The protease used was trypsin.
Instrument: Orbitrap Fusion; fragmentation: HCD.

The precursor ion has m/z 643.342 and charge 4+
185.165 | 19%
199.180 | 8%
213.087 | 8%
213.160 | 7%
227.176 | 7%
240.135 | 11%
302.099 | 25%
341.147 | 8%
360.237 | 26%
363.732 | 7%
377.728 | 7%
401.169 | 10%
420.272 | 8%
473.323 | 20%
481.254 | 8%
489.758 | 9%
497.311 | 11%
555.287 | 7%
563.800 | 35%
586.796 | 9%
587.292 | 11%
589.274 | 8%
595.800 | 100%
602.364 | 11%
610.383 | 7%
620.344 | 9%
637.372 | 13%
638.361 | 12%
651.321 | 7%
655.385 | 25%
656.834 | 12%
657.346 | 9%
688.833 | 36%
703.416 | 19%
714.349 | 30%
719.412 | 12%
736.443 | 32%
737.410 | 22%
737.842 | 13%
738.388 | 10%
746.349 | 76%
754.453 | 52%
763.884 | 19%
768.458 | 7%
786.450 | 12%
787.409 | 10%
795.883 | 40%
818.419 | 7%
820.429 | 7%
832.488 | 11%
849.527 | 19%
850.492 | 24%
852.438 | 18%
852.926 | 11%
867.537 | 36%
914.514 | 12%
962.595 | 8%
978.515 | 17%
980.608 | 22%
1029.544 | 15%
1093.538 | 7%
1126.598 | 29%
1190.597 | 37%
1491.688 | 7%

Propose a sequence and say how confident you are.
EKLGLNVLLVN[Deamidated]GEPDQM[Oxidation]TEIGRK (99%)

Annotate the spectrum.
y(10)++ at 595.80, y(13)++ at 746.35, b(7) at 754.45, y(14)++ at 795.88, y(10) at 1190.60, b(8) at 867.54, y(12)++ at 688.83, y(10)-CH4SO++ at 563.80, b(7)-H2O at 736.44, y(13)-CH4SO++ at 714.35, y(10)-CH4SO at 1126.60, y(3) at 360.24, b(6) at 655.39, int(N[Deamidated]GE) at 302.10, y(4) at 473.32, y(14)-CH4SO++ at 763.88, y(6) at 703.42, int(VL-CO) at 185.17, b(8)-H2O at 849.53, y(8) at 978.52, y(9)-CH4SO at 1029.54, y(13)-NH3++ at 737.84, b(6)-H2O at 637.37, y(8)-CH4SO at 914.51, y(7)-CH4SO at 786.45, b(6)-NH3 at 638.36, y(12)-CH4SO++ at 656.83, y(10)-NH3++ at 587.29, b(2)-H2O at 240.14, y(5) at 602.36, int(VN[Deamidated]GE) at 401.17, y(10)-H2O++ at 586.80, y(8)++ at 489.76, int(PDQ) at 341.15, y(8)-NH3++ at 481.25, int(LL-CO) at 199.18, int(PD) at 213.09, int(VL) at 213.16, int(LL) at 227.18, b(7)++ at 377.73, y(9) at 1093.54, y(13) at 1491.69, y(11)-H2O++ at 651.32

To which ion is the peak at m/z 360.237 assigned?
At m/z 360.237: y(3), corresponding to the last 3 residues (GRK), charge 1+.

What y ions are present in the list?
y3, y4, y5, y6, y8, y9, y10, y12, y13 and y14.

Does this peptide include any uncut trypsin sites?
The chain stayed uncut after K2 and R22, which makes 2.

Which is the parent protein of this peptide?
N-acetyl sugar amidotransferase (HMPREF0397_1941, D5RFF6), residues 81 to 103.